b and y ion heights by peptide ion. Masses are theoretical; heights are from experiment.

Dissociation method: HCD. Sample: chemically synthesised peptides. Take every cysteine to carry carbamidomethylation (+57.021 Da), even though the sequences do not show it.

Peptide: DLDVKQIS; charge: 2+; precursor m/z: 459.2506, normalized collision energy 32
106.050   63 "y1"
219.134   16 "y2"
229.118   68 "b2"
344.145   84 "b3"
347.193   16 "y3"
443.214   42 "b4"
475.287   47 "y4"
571.309   11 "b5"
574.356   21 "y5"
689.383   37 "y6"
699.367   100 "b6"
812.451   11 "b7"

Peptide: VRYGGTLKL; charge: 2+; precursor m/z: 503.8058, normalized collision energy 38
132.102   9 "y1"
256.177   9 "b2"
260.197   34 "y2"
317.669   1 "b6^2"
419.240   2 "b3"
476.262   2 "b4"
533.283   14 "b5"
634.331   100 "b6"
747.415   57 "b7"
875.510   12 "b8"

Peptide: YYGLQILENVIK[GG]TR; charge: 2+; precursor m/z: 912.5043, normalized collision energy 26
175.119   12 "y1"
276.167   32 "y2"
327.134   11 "b2"
384.155   40 "b3"
497.239   19 "b4"
518.305   40 "y3"
600.359   1 "y9^2"
625.298   31 "b5"
631.389   39 "y4"
664.388   10 "y10^2"
720.930   9 "y11^2"
730.457   13 "y5"
738.382   39 "b6"
749.441   38 "y12^2"
830.973   12 "y13^2"
844.500   43 "y6"
851.466   16 "b7"
973.543   70 "y7"
980.509   10 "b8"
1086.627   100 "y8"
1094.552   4 "b9"
1193.620   12 "b10"
1199.711   55 "y9"
1306.704   8 "b11"
1327.769   39 "y10"
1440.853   2 "y11"
1497.875   9 "y12"
1548.842   8 "b12"
1649.890   2 "b13"

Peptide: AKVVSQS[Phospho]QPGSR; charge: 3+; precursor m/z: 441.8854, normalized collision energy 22
175.119   1 "y1"
200.139   15 "b2"
208.616   37 "y4^2"
299.208   5 "b3"
307.187   1 "b6^2"
319.172   10 "y3"
398.276   21 "b4"
416.225   100 "y4"
420.174   3 "y7^2"
463.690   17 "y8^2"
485.308   3 "b5"
513.224   2 "y9^2"
544.284   4 "y5"
562.758   3 "y10^2"
613.367   2 "b6"
626.806   2 "y11^2"
711.282   3 "y6"
908.424   4 "b8"
926.373   2 "y8"

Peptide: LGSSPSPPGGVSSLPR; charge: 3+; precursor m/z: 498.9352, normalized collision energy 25
171.113   21 "b2"
175.119   7 "y1"
272.172   18 "y2"
280.164   20 "y5^2"
385.256   12 "y3"
435.246   18 "y9^2"
472.288   45 "y4"
483.772   12 "y10^2"
559.320   100 "y5"
626.314   9 "b7"
691.357   16 "y15^2"
715.410   5 "y7"
772.431   21 "y8"
837.410   7 "b10"
869.484   57 "y9"
936.479   7 "b11"

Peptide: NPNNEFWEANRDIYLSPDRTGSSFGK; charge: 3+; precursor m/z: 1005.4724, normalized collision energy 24
764.394   50 "y14^2"
992.498   50 "y18^2"
1051.517   50 "y10"
1150.059   50 "y20^2"
1223.593   100 "y21^2"
1345.136   100 "y23^2"

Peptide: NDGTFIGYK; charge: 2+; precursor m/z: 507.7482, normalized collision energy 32
147.113   36 "y1"
230.077   51 "b2"
287.099   7 "b3"
310.176   24 "y2"
314.179   2 "y5^2"
367.198   100 "y3"
388.146   3 "b4"
480.282   62 "y4"
627.350   52 "y5"
728.398   22 "y6"
785.419   80 "y7"
900.446   35 "y8"

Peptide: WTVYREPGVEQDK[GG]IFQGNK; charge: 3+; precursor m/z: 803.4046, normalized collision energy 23
147.113   13 "y1"
261.156   11 "y2"
288.134   28 "b2"
318.177   43 "y3"
446.236   18 "y4"
532.280   16 "y8^2"
593.304   61 "y5"
596.309   25 "y9^2"
706.388   53 "y6"
730.844   25 "b12^2"
787.402   35 "y13^2"
835.410   35 "b6"
851.913   51 "b13^2"
908.455   40 "b14^2"
948.526   18 "y7"
981.989   26 "b15^2"
1011.506   56 "y16^2"
1046.018   33 "b16^2"
1061.040   100 "y17^2"
1063.553   25 "y8"
1088.552   43 "b9"
1111.564   40 "y18^2"
1131.551   15 "b18^2"
1191.612   19 "y9"
1320.654   18 "y10"
1460.680   18 "b12"

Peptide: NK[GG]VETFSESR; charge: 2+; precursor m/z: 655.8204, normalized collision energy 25
175.119   2 "y1"
262.151   10 "y2"
357.188   47 "b2"
391.194   3 "y3"
456.257   30 "b3"
478.226   12 "y4"
585.299   7 "b4"
598.799   32 "y9^2"
625.294   12 "y5"
686.347   3 "b5"
726.342   24 "y6"
833.415   5 "b6"
855.384   64 "y7"
920.447   2 "b7"
954.453   100 "y8"
1049.490   3 "b8"

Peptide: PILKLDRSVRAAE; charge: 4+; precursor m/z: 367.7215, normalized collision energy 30
148.060   15 "y1"
211.144   36 "b2"
219.098   3 "y2"
226.665   2 "b4^2"
324.228   8 "b3"
393.584   6 "b10^3"
394.722   21 "y7^2"
417.263   6 "b11^3"
419.914   10 "y11^3"
440.942   11 "b12^3"
446.236   3 "y4"
452.236   47 "y8^2"
457.609   15 "y12^3"
508.778   87 "y9^2"
511.821   3 "b9^2"
545.304   2 "y5"
572.825   100 "y10^2"
589.872   2 "b10^2"
629.367   76 "y11^2"
632.336   6 "y6"

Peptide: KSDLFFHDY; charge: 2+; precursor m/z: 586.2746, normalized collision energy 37
182.081   23 "y1"
216.134   9 "b2"
297.108   15 "y2"
331.161   15 "b3"
434.167   100 "y3"
438.224   5 "b7^2"
444.245   5 "b4"
495.738   9 "b8^2"
581.235   30 "y4"
591.314   13 "b5"
728.304   13 "y5"
738.382   25 "b6"
841.388   8 "y6"
875.441   3 "b7"
956.415   7 "y7"
1043.447   23 "y8"

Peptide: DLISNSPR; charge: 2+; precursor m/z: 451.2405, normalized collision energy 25
229.118   53 "b2"
272.172   3 "y2"
337.185   14 "y6^2"
342.202   8 "b3"
359.204   5 "y3"
429.234   2 "b4"
473.247   14 "y4"
560.279   100 "y5"
673.363   58 "y6"

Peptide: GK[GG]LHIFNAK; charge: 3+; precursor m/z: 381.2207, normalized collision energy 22
147.113   5 "y1"
275.658   5 "b4^2"
296.676   11 "y5^2"
332.193   11 "y3"
365.206   16 "y6^2"
421.748   74 "y7^2"
479.261   32 "y4"
542.817   100 "y8^2"
550.310   11 "b4"
592.345   26 "y5"
729.404   16 "y6"
842.488   11 "y7"

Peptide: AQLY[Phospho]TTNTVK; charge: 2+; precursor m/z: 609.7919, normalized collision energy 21
147.113   5 "y1"
200.103   84 "b2"
246.181   3 "y2"
313.187   22 "b3"
347.229   2 "y3"
461.272   3 "y4"
510.244   62 "y8^2"
556.217   9 "b4"
562.320   5 "y5"
574.273   18 "y9^2"
657.264   2 "b5"
663.367   15 "y6"
872.355   1 "b7"
906.397   49 "y7"
973.403   2 "b8"
1019.481   100 "y8"
1072.471   2 "b9"